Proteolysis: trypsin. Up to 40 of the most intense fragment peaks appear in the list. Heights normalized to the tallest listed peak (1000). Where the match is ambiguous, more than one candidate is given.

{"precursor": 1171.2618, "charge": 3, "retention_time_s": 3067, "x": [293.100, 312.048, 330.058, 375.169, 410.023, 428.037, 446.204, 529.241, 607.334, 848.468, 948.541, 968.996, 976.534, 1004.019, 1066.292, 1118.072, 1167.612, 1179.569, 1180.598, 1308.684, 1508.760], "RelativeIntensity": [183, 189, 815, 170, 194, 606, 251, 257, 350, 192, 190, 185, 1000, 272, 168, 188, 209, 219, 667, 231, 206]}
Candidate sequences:
- RLHAEQLQFGQAQTQQAAVQVPGYQTLGTQSQ, 60%
Measured neutral mass: 3510.764 Da
Labelled peaks: 446.204 internal PGYQ; 607.334 b5; 848.468 b7; 948.541 a8; 976.534 b8; 1004.019 b18++; 1179.569 y11; 1308.684 b11